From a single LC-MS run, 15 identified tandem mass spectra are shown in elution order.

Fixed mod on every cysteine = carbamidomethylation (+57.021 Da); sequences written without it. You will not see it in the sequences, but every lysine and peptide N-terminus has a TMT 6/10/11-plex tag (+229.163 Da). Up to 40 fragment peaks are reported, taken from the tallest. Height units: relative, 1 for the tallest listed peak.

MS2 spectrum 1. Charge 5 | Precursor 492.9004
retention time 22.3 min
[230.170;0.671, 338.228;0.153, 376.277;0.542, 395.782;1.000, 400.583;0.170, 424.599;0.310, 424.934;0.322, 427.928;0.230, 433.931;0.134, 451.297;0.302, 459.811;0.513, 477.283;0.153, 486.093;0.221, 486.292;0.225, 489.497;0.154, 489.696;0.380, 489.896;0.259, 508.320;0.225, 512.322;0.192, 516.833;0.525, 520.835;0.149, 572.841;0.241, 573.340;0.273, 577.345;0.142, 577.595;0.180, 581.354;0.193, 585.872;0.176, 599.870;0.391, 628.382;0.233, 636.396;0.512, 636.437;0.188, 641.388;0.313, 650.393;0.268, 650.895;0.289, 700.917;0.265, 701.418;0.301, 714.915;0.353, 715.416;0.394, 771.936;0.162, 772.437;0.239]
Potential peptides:
1. KRPAETGTENQGKK 99%
Marked peaks: whole tag at 230.17; y1 at 376.28; y3 2+ at 395.78; b8 3+ at 433.93; y4-NH3 2+ at 451.30; y4 2+ at 459.81; precursor-NH3 5+ at 489.50; precursor-NH3 5+ isotope at 489.70; precursor-NH3 5+ 2nd isotope at 489.90; y5-NH3 2+ at 508.32; b5-NH3 2+ at 512.32; y5 2+ at 516.83; b5 2+ at 520.84; y6-NH3 2+ at 572.84; y6-NH3 2+ isotope at 573.34; y6 2+ at 581.35; b7 2+ at 599.87; b8-H2O 2+ at 641.39; b8 2+ at 650.39; b8 2+ isotope at 650.90; b9 2+ at 714.92; b9 2+ isotope at 715.42; b10 2+ at 771.94; b10 2+ isotope at 772.44

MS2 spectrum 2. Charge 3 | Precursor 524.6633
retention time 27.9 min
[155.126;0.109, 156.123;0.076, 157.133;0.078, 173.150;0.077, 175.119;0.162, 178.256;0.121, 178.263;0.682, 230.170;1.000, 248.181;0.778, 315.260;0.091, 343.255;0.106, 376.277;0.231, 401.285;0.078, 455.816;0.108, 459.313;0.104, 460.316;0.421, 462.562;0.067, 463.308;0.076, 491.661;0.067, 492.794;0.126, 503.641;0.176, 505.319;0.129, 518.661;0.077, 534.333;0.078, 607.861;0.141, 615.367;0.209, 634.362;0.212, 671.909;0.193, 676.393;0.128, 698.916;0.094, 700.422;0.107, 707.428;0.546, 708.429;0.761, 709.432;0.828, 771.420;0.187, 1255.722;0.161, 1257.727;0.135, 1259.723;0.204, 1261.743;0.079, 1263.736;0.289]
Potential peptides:
1. LTKHEEK 99%
Marked peaks: whole tag at 230.17; a1 at 315.26; b1 at 343.26; y1 at 376.28; b3 2+ at 401.29; y2 at 505.32; precursor-H2O 3+ at 518.66; b5 2+ at 534.33; y6 2+ at 615.37; y3 at 634.36; y4 at 771.42

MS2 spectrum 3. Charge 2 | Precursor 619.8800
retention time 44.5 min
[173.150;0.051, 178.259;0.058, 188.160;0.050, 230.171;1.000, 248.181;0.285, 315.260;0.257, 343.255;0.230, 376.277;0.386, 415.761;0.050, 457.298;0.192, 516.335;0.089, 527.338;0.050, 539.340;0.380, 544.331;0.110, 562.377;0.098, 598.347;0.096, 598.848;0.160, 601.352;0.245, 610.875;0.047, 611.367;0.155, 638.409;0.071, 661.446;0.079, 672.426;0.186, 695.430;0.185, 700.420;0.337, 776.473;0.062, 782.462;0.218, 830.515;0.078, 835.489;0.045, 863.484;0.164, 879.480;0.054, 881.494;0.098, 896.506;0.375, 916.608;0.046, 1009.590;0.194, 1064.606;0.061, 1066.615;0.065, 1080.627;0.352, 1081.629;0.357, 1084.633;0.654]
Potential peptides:
1. LNSGVYK 99%
Marked peaks: whole tag at 230.17; a1 at 315.26; b1 at 343.26; y1 at 376.28; b2 at 457.30; a3 at 516.34; y2 at 539.34; b3 at 544.33; b4 at 601.35; precursor-H2O 2+ at 610.88; precursor-NH3 2+ at 611.37; y3 at 638.41; a5 at 672.43; y4 at 695.43; b5 at 700.42; y5 at 782.46; a6 at 835.49; b6 at 863.48; y6-NH3 at 879.48; y6 at 896.51

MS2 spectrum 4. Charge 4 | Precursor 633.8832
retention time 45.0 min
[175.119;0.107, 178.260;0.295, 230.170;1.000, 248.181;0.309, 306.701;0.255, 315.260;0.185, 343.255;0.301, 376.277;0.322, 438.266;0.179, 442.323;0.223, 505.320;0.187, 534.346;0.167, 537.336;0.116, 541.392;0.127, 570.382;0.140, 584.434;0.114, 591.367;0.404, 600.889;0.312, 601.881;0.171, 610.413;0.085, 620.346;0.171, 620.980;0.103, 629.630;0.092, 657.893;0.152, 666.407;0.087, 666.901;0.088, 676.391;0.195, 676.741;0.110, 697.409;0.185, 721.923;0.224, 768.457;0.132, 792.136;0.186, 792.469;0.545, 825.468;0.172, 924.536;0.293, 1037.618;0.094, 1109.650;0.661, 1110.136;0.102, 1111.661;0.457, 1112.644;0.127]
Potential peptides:
1. LKGGSLGENQIKDEK 99%
Marked peaks: whole tag at 230.17; a1 at 315.26; b1 at 343.26; y1 at 376.28; y2 at 505.32; y5-NH3 2+ at 537.34; y3 at 620.35; precursor-NH3 4+ at 629.63; b9 2+ at 657.89; y7 2+ at 666.90; b13 3+ at 676.74; b10 2+ at 721.92

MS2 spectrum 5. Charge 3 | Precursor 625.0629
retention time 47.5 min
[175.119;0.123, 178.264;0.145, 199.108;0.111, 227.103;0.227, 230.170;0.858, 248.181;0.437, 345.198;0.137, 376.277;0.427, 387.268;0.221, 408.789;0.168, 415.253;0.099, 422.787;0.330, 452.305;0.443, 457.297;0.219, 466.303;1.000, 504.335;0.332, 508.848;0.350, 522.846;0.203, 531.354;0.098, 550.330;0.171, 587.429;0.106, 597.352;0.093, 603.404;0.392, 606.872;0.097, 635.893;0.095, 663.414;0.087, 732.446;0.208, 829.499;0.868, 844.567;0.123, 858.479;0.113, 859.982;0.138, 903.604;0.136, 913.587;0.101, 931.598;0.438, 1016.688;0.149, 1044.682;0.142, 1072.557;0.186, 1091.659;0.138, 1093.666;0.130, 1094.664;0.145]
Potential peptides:
1. KVSASIPEVQK 99%
Marked peaks: internal PE-CO at 199.11; internal PE at 227.10; whole tag at 230.17; y1 at 376.28; b3 2+ at 387.27; y5 2+ at 415.25; b4 2+ at 422.79; b5-H2O 2+ at 457.30; b5 2+ at 466.30; y2 at 504.34; b6 2+ at 522.85; b1 at 587.43; y3 at 603.40; b8 2+ at 635.89; y4 at 732.45; y5 at 829.50; b4 at 844.57; a5 at 903.60; b5-H2O at 913.59; b5 at 931.60; a6 at 1016.69; b6 at 1044.68

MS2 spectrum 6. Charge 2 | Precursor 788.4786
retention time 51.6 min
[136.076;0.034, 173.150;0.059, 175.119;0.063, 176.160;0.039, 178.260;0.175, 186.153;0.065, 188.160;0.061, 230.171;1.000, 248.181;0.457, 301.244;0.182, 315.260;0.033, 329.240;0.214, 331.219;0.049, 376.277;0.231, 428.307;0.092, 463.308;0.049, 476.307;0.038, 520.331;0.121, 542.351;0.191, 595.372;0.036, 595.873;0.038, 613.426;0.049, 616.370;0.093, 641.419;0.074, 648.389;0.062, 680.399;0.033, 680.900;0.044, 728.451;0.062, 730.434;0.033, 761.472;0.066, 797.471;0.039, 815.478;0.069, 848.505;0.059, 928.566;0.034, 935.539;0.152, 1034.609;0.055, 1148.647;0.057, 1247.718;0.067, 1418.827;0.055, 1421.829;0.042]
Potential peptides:
1. VVNVSSLQGSK 99%
Marked peaks: whole tag at 230.17; a1 at 301.24; b1 at 329.24; y1 at 376.28; b2 at 428.31; y2 at 463.31; y3 at 520.33; b3 at 542.35; a4 at 613.43; b4 at 641.42; y4 at 648.39; b5 at 728.45; y5 at 761.47; b6-H2O at 797.47; b6 at 815.48; y6 at 848.51; b7 at 928.57; y7 at 935.54; y8 at 1034.61; y9 at 1148.65; y10 at 1247.72

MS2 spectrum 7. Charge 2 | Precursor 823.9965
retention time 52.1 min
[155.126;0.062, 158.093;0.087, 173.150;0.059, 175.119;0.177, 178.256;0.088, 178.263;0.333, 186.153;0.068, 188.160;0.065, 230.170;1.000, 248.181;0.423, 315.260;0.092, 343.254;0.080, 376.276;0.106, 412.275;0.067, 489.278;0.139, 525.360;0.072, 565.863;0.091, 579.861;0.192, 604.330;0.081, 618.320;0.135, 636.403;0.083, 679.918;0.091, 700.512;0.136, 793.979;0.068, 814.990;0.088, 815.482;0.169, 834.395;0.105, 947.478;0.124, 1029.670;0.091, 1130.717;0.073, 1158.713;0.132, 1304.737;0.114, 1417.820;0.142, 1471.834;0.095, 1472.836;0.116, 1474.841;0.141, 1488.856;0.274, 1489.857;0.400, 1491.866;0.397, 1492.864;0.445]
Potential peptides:
1. LKLSEELSGGR 99%
Marked peaks: y1-NH3 at 158.09; y1 at 175.12; whole tag at 230.17; a1 at 315.26; b1 at 343.25; y5 at 489.28; b6 2+ at 579.86; y6 at 618.32; b7 2+ at 636.40; b8 2+ at 679.92; b2 at 700.51; precursor-H2O 2+ at 814.99; precursor-NH3 2+ at 815.48; y8 at 834.40; y9 at 947.48; b5 at 1029.67; a6 at 1130.72; b6 at 1158.71; y10 at 1304.74

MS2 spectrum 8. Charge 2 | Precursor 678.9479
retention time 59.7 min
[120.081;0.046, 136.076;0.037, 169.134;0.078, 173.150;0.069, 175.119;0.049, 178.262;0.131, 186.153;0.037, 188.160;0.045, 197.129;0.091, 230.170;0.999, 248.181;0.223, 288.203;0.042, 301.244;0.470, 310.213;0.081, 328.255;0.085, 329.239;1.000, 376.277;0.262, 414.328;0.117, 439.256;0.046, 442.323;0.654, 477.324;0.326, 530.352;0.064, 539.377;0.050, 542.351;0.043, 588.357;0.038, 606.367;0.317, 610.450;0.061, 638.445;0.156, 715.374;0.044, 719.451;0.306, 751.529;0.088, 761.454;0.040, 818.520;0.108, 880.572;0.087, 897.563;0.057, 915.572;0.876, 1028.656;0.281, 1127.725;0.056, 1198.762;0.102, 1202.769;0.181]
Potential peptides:
1. VLPVIETK 99%
Marked peaks: internal PV-CO at 169.13; internal PV at 197.13; whole tag at 230.17; a1 at 301.24; internal LPV at 310.21; b1 at 329.24; y1 at 376.28; a2 at 414.33; internal PVIE at 439.26; b2 at 442.32; y2 at 477.32; b3 at 539.38; y3-H2O at 588.36; y3 at 606.37; a4 at 610.45; b4 at 638.45; y4 at 719.45; b5 at 751.53; y5 at 818.52; b6 at 880.57; y6-H2O at 897.56; y6 at 915.57; y7 at 1028.66

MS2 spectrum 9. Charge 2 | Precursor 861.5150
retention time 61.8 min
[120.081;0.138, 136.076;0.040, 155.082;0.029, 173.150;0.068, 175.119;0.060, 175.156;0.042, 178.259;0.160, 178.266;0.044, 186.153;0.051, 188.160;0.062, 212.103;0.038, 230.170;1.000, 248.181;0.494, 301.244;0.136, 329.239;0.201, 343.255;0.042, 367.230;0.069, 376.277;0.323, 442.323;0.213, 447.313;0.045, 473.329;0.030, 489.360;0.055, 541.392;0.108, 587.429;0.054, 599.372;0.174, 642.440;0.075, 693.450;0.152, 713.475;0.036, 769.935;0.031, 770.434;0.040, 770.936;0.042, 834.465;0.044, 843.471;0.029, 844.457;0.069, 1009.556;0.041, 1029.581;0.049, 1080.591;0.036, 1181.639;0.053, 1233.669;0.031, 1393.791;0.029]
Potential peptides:
1. VLVTASNDGFIK 99%
Marked peaks: imm. F at 120.08; whole tag at 230.17; a1 at 301.24; b1 at 329.24; y1 at 376.28; b2 at 442.32; y2 at 489.36; b3 at 541.39; b4 at 642.44; y4 at 693.45; b5 at 713.48; y7 at 1009.56; b8 at 1029.58; y8 at 1080.59; y9 at 1181.64; b10 at 1233.67; y11 at 1393.79

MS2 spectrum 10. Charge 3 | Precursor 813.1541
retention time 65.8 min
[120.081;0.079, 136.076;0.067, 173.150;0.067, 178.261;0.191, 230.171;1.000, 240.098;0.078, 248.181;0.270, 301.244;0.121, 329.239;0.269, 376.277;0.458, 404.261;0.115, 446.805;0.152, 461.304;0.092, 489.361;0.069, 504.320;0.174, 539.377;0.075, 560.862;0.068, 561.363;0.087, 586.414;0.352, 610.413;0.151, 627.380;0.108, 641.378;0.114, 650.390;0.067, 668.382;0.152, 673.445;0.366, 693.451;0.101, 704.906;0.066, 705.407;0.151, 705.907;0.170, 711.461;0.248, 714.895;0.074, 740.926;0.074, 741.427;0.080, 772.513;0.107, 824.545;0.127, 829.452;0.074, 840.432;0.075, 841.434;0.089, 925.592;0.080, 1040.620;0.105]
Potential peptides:
1. VPLATITDQQQLQVSPLK 99%
Marked peaks: whole tag at 230.17; a1 at 301.24; b1 at 329.24; y1 at 376.28; y2 at 489.36; b3 at 539.38; y3 at 586.41; b4 at 610.41; y4 at 673.45; b5-H2O at 693.45; b5 at 711.46; y5 at 772.51; b6 at 824.55; b7 at 925.59; b8 at 1040.62

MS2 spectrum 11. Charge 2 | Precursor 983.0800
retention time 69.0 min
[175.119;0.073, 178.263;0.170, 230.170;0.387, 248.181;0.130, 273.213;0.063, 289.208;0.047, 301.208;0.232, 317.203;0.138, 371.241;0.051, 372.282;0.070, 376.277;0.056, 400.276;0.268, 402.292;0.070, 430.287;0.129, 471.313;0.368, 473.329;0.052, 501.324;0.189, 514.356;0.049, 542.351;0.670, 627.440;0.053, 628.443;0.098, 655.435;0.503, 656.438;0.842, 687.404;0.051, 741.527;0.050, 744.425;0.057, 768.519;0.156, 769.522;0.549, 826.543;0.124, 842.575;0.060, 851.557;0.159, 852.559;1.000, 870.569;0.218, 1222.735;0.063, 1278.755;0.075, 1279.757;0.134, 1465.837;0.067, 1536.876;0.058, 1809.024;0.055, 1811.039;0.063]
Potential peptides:
1. SLAWGPGLQATAVLPVR 90%
Marked peaks: y1 at 175.12; whole tag at 230.17; a1 at 289.21; b1 at 317.20; y3 at 371.24; a2 at 402.29; b2 at 430.29; a3 at 473.33; b3 at 501.32; b4 at 687.40; b5 at 744.43; y13 at 1278.76

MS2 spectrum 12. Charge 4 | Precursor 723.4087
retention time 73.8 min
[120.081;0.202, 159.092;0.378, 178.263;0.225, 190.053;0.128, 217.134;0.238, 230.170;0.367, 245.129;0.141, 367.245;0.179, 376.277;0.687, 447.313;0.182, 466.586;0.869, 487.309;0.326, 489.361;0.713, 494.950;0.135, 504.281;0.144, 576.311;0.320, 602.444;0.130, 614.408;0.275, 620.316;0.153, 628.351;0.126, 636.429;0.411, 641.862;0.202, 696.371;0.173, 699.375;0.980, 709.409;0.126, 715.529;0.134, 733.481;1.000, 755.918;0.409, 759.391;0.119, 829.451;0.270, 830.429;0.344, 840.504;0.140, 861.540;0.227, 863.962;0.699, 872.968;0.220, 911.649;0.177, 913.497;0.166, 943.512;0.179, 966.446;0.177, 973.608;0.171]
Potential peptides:
1. TLKGDHGDDLFSVWGAPFLK 99%
Marked peaks: imm. F at 120.08; imm. W at 159.09; internal PF-CO at 217.13; whole tag at 230.17; internal PF at 245.13; y4 2+ at 367.25; y1 at 376.28; b9 3+ at 466.59; b5 2+ at 487.31; y2 at 489.36; b10 3+ at 504.28; y3 at 636.43; b8 2+ at 641.86; b15 3+ at 696.37; b9 2+ at 699.38; y4 at 733.48; b10 2+ at 755.92; b11 2+ at 829.45; y6 at 861.54; b12-H2O 2+ at 863.96; b12 2+ at 872.97; b13-H2O 2+ at 913.50; b5 at 973.61

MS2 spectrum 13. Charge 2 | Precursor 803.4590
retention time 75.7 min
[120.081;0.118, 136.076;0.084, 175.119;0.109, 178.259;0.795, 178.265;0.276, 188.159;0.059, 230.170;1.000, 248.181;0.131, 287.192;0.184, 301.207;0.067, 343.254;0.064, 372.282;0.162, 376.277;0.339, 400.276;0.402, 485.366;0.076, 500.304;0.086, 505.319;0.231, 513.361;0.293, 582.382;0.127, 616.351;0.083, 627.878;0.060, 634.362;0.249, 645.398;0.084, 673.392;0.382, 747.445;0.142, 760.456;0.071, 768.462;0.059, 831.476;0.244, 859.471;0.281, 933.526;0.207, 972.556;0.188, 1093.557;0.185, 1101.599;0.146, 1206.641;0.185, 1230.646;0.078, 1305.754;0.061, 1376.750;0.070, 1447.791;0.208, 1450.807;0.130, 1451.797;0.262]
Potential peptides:
1. GLLCWIEEK 99%
Marked peaks: whole tag at 230.17; b1 at 287.19; a2 at 372.28; y1 at 376.28; b2 at 400.28; a3 at 485.37; y2 at 505.32; b3 at 513.36; y3-H2O at 616.35; y3 at 634.36; a4 at 645.40; b4 at 673.39; y4 at 747.45; a5 at 831.48; b5 at 859.47; y5 at 933.53; b6 at 972.56; y6 at 1093.56; b7 at 1101.60; y7 at 1206.64; b8 at 1230.65

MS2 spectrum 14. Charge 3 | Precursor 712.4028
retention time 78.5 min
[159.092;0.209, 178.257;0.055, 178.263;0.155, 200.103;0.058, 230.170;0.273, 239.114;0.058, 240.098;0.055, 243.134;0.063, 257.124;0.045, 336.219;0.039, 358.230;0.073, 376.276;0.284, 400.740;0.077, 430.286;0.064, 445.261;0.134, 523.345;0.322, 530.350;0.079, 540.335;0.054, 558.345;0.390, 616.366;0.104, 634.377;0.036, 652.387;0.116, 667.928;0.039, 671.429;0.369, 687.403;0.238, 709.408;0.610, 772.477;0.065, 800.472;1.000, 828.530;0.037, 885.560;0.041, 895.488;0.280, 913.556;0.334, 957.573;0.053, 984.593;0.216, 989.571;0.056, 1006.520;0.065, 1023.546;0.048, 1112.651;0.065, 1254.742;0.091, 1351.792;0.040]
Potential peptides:
1. QSIIELAQQWGEFK 99%
Marked peaks: imm. W at 159.09; internal AQ at 200.10; whole tag at 230.17; internal IE at 243.13; internal QQ at 257.12; b1 at 358.23; y1 at 376.28; b2 at 445.26; y2 at 523.35; a3 at 530.35; b3-H2O at 540.34; b3 at 558.35; y3-H2O at 634.38; y3 at 652.39; b4 at 671.43; y4 at 709.41; a5 at 772.48; b5 at 800.47; a6 at 885.56; y5 at 895.49; b6 at 913.56; b7 at 984.59; y6-NH3 at 1006.52; y6 at 1023.55; b8 at 1112.65

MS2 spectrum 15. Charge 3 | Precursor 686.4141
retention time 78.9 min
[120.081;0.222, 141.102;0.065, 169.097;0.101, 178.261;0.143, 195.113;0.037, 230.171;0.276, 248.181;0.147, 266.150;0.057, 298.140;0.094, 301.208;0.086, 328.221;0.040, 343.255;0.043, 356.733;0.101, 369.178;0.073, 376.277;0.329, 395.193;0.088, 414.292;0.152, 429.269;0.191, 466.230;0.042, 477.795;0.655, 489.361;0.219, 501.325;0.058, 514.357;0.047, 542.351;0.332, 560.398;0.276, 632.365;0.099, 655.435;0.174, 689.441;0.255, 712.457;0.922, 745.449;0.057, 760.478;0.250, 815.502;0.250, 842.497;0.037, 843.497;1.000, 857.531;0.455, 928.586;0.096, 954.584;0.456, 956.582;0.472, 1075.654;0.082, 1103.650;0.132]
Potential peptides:
1. ALQLGMLFPPAEALK 99%
Marked peaks: imm. F at 120.08; internal PA-CO at 141.10; internal PA at 169.10; internal PP at 195.11; whole tag at 230.17; internal PPA at 266.15; internal PAE at 298.14; b1 at 301.21; internal PAEA at 369.18; y1 at 376.28; internal PPAE at 395.19; b2 at 414.29; y6 2+ at 429.27; internal PPAEA at 466.23; y7 2+ at 477.80; y2 at 489.36; a3 at 514.36; b3 at 542.35; y3 at 560.40; b4 at 655.44; y4 at 689.44; b5 at 712.46; y5 at 760.48; a6 at 815.50; b6 at 843.50; y6 at 857.53; a7 at 928.59; y7 at 954.58; b7 at 956.58; a8 at 1075.65; b8 at 1103.65

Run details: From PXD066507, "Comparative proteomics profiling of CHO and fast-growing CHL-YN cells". Sample from Cricetulus griseus. Peptides were produced with trypsin as the protease. For these measurements the instrument was Orbitrap Fusion Lumos and fragmentation was done by HCD.